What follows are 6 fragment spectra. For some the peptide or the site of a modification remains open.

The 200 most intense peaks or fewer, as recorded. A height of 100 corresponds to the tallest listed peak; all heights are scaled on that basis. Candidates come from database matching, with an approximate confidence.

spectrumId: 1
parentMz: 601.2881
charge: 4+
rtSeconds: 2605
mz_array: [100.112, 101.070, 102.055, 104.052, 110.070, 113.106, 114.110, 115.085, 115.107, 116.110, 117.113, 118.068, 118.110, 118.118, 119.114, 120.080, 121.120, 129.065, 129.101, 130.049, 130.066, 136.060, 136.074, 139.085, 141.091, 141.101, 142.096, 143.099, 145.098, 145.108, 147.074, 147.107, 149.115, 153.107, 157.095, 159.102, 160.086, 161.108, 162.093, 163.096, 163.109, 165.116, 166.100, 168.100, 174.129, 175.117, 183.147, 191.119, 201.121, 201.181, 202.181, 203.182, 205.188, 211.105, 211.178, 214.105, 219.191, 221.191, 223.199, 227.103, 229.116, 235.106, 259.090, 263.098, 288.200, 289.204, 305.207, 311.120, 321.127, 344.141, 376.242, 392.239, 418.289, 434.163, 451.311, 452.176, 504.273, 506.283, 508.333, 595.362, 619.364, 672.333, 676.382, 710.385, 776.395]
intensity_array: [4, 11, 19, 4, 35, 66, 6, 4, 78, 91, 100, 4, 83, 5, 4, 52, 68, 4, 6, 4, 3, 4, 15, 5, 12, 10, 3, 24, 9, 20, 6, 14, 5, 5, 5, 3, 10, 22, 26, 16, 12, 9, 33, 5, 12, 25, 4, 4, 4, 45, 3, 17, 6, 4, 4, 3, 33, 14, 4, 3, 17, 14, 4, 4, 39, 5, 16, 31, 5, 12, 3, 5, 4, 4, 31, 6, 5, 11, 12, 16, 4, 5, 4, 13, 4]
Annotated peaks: 101.070 -> immonium Q; 102.055 -> immonium E; 104.052 -> immonium M; 110.070 -> immonium H; 113.106 -> tag reporter; 114.110 -> tag reporter; 115.107 -> tag reporter; 116.110 -> tag reporter; 117.113 -> tag reporter; 118.110 -> tag reporter; 118.118 -> tag reporter; 119.114 -> tag reporter; 121.120 -> tag reporter; 175.117 -> y1; 288.200 -> y2; 289.204 -> y2 13C; 305.207 -> whole tag; 392.239 -> b1; 504.273 -> y4; 506.283 -> b2; 619.364 -> b3; 672.333 -> b10++; 676.382 -> b4
Hits:
  (+304.21)-SNIGHQTTAELGS(+79.97)SMTDLR | 0.35
  (+304.21)-SNIGHQTTAELGSS(+79.97)MTDLR | 0.25
  (+304.21)-SNIGHQT(+79.97)TAELGSSMTDLR | 0.15
  (+304.21)-SNIGHQTT(+79.97)AELGSSMTDLR | 0.10
The fragments leave the site open.

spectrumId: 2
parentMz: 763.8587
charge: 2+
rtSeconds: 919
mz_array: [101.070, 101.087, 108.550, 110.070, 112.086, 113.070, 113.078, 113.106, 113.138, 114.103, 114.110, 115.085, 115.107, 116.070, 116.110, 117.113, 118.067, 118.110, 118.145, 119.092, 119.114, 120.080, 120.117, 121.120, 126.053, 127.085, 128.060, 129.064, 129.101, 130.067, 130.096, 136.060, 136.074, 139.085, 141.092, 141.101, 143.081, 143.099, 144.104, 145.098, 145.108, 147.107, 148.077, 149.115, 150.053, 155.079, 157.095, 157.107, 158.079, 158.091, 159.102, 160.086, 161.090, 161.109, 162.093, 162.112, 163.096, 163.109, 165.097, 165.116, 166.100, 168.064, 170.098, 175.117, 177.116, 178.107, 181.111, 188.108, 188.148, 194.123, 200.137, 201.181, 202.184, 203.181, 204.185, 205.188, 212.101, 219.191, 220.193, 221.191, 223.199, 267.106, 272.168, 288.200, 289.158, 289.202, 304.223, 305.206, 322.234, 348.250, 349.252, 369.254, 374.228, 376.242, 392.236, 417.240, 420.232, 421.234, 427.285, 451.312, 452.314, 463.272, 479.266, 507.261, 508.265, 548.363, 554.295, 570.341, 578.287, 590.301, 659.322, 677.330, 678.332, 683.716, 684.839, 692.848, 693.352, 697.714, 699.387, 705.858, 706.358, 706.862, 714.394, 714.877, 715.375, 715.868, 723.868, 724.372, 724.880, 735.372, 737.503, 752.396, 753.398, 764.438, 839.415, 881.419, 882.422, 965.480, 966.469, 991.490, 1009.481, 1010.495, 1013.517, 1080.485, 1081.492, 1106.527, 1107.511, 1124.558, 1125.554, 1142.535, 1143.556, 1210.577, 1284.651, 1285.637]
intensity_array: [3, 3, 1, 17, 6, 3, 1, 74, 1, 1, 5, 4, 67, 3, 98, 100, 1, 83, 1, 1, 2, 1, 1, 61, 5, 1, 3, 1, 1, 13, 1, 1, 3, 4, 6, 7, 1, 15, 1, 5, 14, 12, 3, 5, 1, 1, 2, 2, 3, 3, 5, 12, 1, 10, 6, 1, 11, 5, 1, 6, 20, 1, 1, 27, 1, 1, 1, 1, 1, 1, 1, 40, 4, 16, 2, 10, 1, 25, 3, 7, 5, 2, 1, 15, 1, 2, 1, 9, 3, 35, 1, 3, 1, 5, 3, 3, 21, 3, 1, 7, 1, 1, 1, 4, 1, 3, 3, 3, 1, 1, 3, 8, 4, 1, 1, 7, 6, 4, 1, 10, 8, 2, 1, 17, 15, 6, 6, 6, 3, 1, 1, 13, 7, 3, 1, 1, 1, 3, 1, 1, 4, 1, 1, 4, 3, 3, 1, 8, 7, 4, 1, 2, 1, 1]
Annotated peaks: 110.070 -> immonium H; 112.086 -> immonium R-NH3; 113.106 -> tag reporter; 114.103 -> tag reporter; 114.110 -> tag reporter; 115.107 -> tag reporter; 116.110 -> tag reporter; 117.113 -> tag reporter; 118.110 -> tag reporter; 119.114 -> tag reporter; 120.117 -> tag reporter; 121.120 -> tag reporter; 157.107 -> y1-H2O; 158.091 -> y1-NH3; 175.117 -> y1; 288.200 -> y2; 289.202 -> y2 13C; 392.236 -> a1; 417.240 -> y3; 420.232 -> b1; 421.234 -> b1 13C; 479.266 -> a2; 507.261 -> b2; 508.265 -> b2 13C; 554.295 -> y4; 578.287 -> internal PTHEL; 590.301 -> b3-H3PO4; 677.330 -> b4-H3PO4; 678.332 -> b4-H3PO4 13C; 735.372 -> y6-NH3; 752.396 -> y6; 753.398 -> y6 13C
Hits:
  (+304.21)-DST(+79.97)SPTHELR | 0.55
  (+304.21)-DSTS(+79.97)PTHELR | 0.40
The fragments leave the site open.

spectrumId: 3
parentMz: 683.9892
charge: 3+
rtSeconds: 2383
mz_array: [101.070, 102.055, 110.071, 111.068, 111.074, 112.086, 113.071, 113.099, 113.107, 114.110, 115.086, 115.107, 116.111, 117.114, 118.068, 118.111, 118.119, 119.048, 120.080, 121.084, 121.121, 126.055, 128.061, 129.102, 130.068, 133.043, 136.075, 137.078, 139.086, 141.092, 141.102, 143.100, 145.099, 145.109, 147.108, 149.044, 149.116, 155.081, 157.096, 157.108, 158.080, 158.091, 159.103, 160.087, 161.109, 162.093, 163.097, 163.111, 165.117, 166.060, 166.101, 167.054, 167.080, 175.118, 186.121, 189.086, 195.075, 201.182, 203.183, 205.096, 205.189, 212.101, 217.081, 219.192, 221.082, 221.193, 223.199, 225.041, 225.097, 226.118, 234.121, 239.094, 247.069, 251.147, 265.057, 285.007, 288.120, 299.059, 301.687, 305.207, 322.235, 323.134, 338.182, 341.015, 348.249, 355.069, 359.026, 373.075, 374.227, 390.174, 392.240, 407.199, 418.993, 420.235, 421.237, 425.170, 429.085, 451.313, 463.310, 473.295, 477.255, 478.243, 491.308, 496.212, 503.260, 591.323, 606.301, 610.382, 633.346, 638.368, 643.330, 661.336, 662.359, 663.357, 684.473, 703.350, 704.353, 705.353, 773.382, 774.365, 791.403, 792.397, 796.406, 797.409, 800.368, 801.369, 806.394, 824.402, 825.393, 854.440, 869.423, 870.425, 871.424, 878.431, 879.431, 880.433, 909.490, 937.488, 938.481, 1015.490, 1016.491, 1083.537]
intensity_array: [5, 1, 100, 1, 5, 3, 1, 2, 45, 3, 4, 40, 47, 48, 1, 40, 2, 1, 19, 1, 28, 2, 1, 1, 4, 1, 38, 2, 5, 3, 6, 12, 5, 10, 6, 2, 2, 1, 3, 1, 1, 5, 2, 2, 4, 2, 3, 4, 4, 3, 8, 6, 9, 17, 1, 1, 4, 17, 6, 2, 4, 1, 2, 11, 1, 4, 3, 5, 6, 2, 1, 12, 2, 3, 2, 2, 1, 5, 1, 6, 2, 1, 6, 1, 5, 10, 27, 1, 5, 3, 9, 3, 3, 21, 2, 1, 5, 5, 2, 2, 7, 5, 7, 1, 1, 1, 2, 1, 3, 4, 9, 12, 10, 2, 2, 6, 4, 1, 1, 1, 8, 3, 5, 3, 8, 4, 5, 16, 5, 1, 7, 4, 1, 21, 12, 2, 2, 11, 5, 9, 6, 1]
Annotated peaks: 102.055 -> immonium E; 110.071 -> immonium H; 111.074 -> immonium H 13C; 112.086 -> immonium R-NH3; 113.107 -> tag reporter; 114.110 -> tag reporter; 115.107 -> tag reporter; 116.111 -> tag reporter; 117.114 -> tag reporter; 118.111 -> tag reporter; 118.119 -> tag reporter; 121.121 -> tag reporter; 136.075 -> immonium Y; 137.078 -> immonium Y 13C; 155.081 -> internal GP; 157.108 -> y1-H2O; 158.091 -> y1-NH3; 175.118 -> y1; 189.086 -> internal SE-CO; 217.081 -> internal SE; 225.097 -> internal HS; 251.147 -> internal IH; 305.207 -> whole tag; 338.182 -> y2; 392.240 -> a1; 407.199 -> y3-H3PO4; 420.235 -> b1; 421.237 -> b1 13C; 477.255 -> b2; 591.323 -> y5-H3PO4; 633.346 -> a4; 643.330 -> b4-H2O; 661.336 -> b4; 662.359 -> y6-H3PO4; 663.357 -> y6-H3PO4 13C; 773.382 -> b12++; 791.403 -> y7-H3PO4; 796.406 -> a5; 797.409 -> a5 13C; 806.394 -> b5-H2O; 824.402 -> b5; 878.431 -> y8-H3PO4; 879.431 -> y8-H3PO4 13C; 880.433 -> y8-H3PO4 13C2; 909.490 -> a6; 937.488 -> b6; 1015.490 -> y9-H3PO4; 1016.491 -> y9-H3PO4 13C
Hits:
  (+304.21)-DGPSYIHSEAALS(+79.97)YR | 0.99
Monoisotopic mass: 2048.9511 Da
Bond coverage: 8 of 14
Order not fixed by the main ion series: P3-S4, H7-L12

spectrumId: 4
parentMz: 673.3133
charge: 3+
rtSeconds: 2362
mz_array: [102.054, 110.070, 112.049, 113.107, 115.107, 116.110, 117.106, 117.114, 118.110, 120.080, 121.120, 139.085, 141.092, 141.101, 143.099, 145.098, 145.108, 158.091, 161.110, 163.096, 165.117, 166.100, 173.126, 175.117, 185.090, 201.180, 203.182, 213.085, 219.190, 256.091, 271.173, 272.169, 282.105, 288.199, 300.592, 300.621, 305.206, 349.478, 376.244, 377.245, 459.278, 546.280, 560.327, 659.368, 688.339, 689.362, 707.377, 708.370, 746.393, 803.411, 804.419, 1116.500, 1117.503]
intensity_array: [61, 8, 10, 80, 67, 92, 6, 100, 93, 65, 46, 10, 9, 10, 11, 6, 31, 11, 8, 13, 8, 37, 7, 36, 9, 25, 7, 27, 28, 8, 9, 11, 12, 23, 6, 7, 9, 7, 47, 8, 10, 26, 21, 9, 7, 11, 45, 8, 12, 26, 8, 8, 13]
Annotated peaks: 102.054 -> immonium E; 113.107 -> tag reporter; 115.107 -> tag reporter; 116.110 -> tag reporter; 117.106 -> tag reporter; 117.114 -> tag reporter; 118.110 -> tag reporter; 121.120 -> tag reporter; 158.091 -> y1-NH3; 175.117 -> y1; 271.173 -> y2-NH3; 288.199 -> y2; 305.206 -> whole tag; 376.244 -> b1; 377.245 -> b1 13C; 459.278 -> b2-H2O; 546.280 -> y4; 560.327 -> b3-H2O; 659.368 -> y5; 689.362 -> b4-H2O; 707.377 -> b4; 746.393 -> y6; 803.411 -> y7; 804.419 -> y7 13C; 1116.500 -> y10-H3PO4
Hits:
  (+304.21)-ATTEPDS(+79.97)EGSIEELR | 0.98
Monoisotopic mass: 2016.9196 Da
Bond coverage: 8 of 14
Order not fixed by the main ion series: T2-E4, P5-E8

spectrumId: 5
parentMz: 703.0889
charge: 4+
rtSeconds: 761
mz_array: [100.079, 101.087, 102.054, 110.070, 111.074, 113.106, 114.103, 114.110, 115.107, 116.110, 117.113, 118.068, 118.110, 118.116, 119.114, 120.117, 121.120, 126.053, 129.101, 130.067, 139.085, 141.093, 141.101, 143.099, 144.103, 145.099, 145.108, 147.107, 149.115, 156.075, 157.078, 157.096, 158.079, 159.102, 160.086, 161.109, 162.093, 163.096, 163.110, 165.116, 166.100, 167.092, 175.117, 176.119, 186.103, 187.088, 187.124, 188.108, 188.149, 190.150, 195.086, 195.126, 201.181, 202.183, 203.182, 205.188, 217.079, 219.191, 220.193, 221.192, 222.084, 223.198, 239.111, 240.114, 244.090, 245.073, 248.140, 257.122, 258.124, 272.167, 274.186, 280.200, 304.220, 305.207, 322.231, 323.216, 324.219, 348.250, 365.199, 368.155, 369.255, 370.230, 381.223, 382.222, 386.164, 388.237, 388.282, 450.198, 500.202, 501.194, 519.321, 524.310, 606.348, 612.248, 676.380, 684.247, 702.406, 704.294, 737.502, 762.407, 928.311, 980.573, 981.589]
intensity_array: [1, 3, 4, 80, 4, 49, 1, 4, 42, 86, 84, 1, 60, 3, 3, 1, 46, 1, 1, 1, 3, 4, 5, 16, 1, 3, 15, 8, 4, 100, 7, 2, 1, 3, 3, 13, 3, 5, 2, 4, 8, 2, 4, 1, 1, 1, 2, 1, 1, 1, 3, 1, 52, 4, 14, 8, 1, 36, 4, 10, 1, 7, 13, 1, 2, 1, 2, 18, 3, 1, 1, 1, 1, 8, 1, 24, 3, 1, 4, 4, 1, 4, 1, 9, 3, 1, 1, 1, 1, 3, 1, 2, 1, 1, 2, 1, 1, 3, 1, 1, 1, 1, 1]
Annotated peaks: 102.054 -> immonium E; 110.070 -> immonium H; 111.074 -> immonium H 13C; 113.106 -> tag reporter; 114.103 -> tag reporter; 114.110 -> tag reporter; 115.107 -> tag reporter; 116.110 -> tag reporter; 117.113 -> tag reporter; 118.110 -> tag reporter; 118.116 -> tag reporter; 119.114 -> tag reporter; 120.117 -> tag reporter; 121.120 -> tag reporter; 156.075 -> y1; 157.078 -> y1 13C; 239.111 -> y2-H2O; 240.114 -> y2-H2O 13C; 257.122 -> y2; 258.124 -> y2 13C; 368.155 -> y3-H2O; 369.255 -> b1++; 386.164 -> y3; 500.202 -> y4; 684.247 -> y6-H3PO4; 737.502 -> b1; 928.311 -> y8-H3PO4
Hits:
  (+304.21)-K(+304.21)AGDAANK(+304.21)DEDS(+79.97)DNETH | 0.85
Monoisotopic mass: 2808.3331 Da
Bond coverage: 5 of 16
Order not fixed by the main ion series: A2-D13

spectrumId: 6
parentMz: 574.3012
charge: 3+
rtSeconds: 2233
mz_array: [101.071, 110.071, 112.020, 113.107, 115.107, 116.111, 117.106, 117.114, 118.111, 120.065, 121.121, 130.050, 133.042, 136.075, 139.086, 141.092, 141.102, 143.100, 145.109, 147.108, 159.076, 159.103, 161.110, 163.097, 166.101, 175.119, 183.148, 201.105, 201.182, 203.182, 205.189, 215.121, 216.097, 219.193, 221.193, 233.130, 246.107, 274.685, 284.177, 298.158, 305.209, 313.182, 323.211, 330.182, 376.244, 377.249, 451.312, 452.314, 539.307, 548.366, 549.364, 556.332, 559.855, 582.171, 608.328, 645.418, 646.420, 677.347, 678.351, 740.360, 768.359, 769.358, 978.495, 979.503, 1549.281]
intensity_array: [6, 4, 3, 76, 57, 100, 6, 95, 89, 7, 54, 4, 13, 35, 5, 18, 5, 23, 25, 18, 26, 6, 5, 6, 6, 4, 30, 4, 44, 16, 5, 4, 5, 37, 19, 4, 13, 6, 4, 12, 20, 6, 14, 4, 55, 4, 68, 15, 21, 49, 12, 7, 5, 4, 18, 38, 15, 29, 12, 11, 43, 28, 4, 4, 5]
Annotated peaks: 113.107 -> tag reporter; 115.107 -> tag reporter; 116.111 -> tag reporter; 117.106 -> tag reporter; 117.114 -> tag reporter; 118.111 -> tag reporter; 121.121 -> tag reporter; 133.042 -> immonium C(cam); 136.075 -> immonium Y; 274.685 -> y2++; 305.209 -> whole tag; 323.211 -> y3++; 376.244 -> b1; 377.249 -> b1 13C; 451.312 -> y1; 452.314 -> y1 13C; 539.307 -> b2; 548.366 -> y2; 608.328 -> b3-H3PO4; 645.418 -> y3; 646.420 -> y3 13C; 768.359 -> b4-H3PO4; 769.358 -> b4-H3PO4 13C; 978.495 -> b6-H3PO4; 979.503 -> b6-H3PO4 13C
Hits:
  (+304.21)-AYS(+79.97)C(+57.02)PLPPK(+304.21) | 0.99
Monoisotopic mass: 1719.8881 Da
Bond coverage: 5 of 8
Order not fixed by the main ion series: S3-L6

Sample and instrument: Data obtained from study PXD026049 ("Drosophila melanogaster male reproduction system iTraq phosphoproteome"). The sample analysed here came from Drosophila melanogaster. The study asks how Wolbachia (wMel) infection changes the phosphoproteome of the male reproductive system of Drosophila melanogaster, in relation to spermatogenesis. Male reproductive systems from Wolbachia-infected flies and uninfected (Wolbachia-free) flies were compared in three biological replicates each using iTRAQ labelling and phosphopeptide enrichment. Male reproductive systems (testis, accessory gland, ejaculatory duct and bulb) dissected; proteins extracted, digested, iTRAQ-labelled, phosphopeptides enriched with TiO2; LC-MS/MS on Q Exactive HF. Experimental condition: material: male reproductive system (testis, accessory gland, ejaculatory duct, ejaculatory bulb); extract: TiO2 phosphopeptide enrichment; mixed conditions: Wolbachia wMel-infected and uninfected males, 3 replicates each. Proteins were proteolysed with trypsin. Data were collected with HCD fragmentation on Q Exactive HF.